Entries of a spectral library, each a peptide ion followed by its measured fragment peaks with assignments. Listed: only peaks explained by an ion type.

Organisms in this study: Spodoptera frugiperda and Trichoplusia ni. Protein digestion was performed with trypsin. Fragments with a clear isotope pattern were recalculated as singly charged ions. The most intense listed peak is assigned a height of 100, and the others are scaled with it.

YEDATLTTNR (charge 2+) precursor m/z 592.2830
136.076	51	imm(Y)
175.119	4	y1
245.077	1	internal ED
265.119	43	a2
270.108	2	internal DAT-18
272.136	2	y2-17
288.120	2	internal DAT
289.162	2	y2
293.114	19	b2
316.116	1	internal EDA
373.182	2	y3-17
390.210	6	y3
408.141	19	b3
451.179	1	a4
474.229	2	y4-17
479.177	2	b4
491.258	24	y4
562.216	2	b5-18
587.316	1	y5-17
604.342	26	y5
687.383	1	y6-18
688.370	1	y6-17
705.390	38	y6
758.415	3	y7-18
776.428	30	y7
873.439	11	y8-18
891.454	100	y8
1002.485	10	y9-18
1020.497	25	y9
Confidence: almost certain, 99%

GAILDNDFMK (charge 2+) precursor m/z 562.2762
120.081	9	imm(F)
129.065	2	b2
129.103	4	y1-18
130.086	2	y1-17
147.113	11	y1
199.180	12	internal IL-28
227.177	2	internal IL
230.078	4	internal DN
242.149	21	b3
278.155	4	y2
345.105	8	internal DND
377.148	3	internal NDF
425.225	10	y3
492.172	3	internal DNDF
654.294	17	y5
769.320	73	y6
882.404	100	y7
995.484	8	y8
Confidence: almost certain, 99%

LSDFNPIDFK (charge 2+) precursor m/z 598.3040
120.081	18	imm(F)
129.102	7	y1-18
147.113	6	y1
173.128	21	a2
183.112	5	b2-18
201.124	26	b2
294.182	32	y2
298.137	5	b3-18
316.151	9	b3
326.171	32	internal PID
409.209	24	y3
440.216	5	internal NPID
619.347	85	y5
733.391	19	y6
880.458	23	y7
995.482	68	y8
1082.518	100	y9
Confidence: almost certain, 99%

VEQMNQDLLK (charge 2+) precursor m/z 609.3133
129.102	8	y1-18
130.086	10	y1-17
147.113	25	y1
201.124	70	a2
229.119	48	b2
230.113	12	internal EQ-28
240.098	27	internal EQ-18
258.108	25	internal EQ
260.105	7	internal QM
260.197	16	y2
357.177	30	b3
358.134	8	internal NQD
373.281	11	y3
471.218	4	internal NQDL
488.308	18	y4
489.177	8	internal MNQD
599.343	7	y5-17
602.261	7	b5
616.368	13	y5
713.385	9	y6-17
730.414	74	y6
844.423	7	y7-17
861.451	100	y7
971.497	55	y8-18
972.485	64	y8-17
989.510	78	y8
1100.537	17	y9-18
1118.547	25	y9
Confidence: almost certain, 99%